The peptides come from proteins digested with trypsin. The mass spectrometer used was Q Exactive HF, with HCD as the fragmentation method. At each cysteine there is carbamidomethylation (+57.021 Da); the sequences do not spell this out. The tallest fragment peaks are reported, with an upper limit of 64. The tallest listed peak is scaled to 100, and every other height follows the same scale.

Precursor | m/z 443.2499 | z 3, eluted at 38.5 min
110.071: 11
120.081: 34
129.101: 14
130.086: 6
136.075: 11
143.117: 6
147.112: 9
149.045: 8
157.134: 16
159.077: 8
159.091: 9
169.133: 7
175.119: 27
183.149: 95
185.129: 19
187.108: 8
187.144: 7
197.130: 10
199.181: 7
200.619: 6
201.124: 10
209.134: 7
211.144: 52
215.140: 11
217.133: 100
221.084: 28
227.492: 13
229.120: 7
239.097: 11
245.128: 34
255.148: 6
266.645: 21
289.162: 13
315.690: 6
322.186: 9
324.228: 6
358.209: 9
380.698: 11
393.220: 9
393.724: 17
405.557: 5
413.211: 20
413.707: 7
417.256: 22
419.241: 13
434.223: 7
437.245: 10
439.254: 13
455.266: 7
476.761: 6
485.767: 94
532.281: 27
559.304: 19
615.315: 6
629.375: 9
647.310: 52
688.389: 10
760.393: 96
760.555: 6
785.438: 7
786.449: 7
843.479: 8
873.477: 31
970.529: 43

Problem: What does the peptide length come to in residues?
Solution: 11 residues in total.

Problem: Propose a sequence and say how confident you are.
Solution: LPFPIIDDKNR
Match probability: 99%

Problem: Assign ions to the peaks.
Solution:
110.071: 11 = ?
120.081: 34 = immonium F
129.101: 14 = ?
130.086: 6 = ?
136.075: 11 = ?
143.117: 6 = ?
147.112: 9 = ?
149.045: 8 = ?
157.134: 16 = ?
159.077: 8 = ?
159.091: 9 = ?
169.133: 7 = ?
175.119: 27 = y_1
183.149: 95 = a_2
185.129: 19 = ?
187.108: 8 = ?
187.144: 7 = ?
197.130: 10 = ?
199.181: 7 = ?
200.619: 6 = y_3-NH3²⁺
201.124: 10 = ID-CO internal
209.134: 7 = y_3²⁺
211.144: 52 = b_2
215.140: 11 = ?
217.133: 100 = PF-CO internal
221.084: 28 = ?
227.492: 13 = ?
229.120: 7 = ID internal
239.097: 11 = ?
245.128: 34 = PF internal
255.148: 6 = ?
266.645: 21 = y_4²⁺
289.162: 13 = y_2
315.690: 6 = ?
322.186: 9 = ?
324.228: 6 = PII internal
358.209: 9 = b_3
380.698: 11 = y_6²⁺
393.220: 9 = ?
393.724: 17 = ?
405.557: 5 = y_10³⁺
413.211: 20 = ?
413.707: 7 = ?
417.256: 22 = y_3
419.241: 13 = ?
434.223: 7 = ?
437.245: 10 = y_7²⁺
439.254: 13 = PIID internal
455.266: 7 = b_4
476.761: 6 = y_8-H2O²⁺
485.767: 94 = y_8²⁺
532.281: 27 = y_4
559.304: 19 = y_9²⁺
615.315: 6 = ?
629.375: 9 = ?
647.310: 52 = y_5
688.389: 10 = ?
760.393: 96 = y_6
760.555: 6 = ?
785.438: 7 = ?
786.449: 7 = ?
843.479: 8 = ?
873.477: 31 = y_7
970.529: 43 = y_8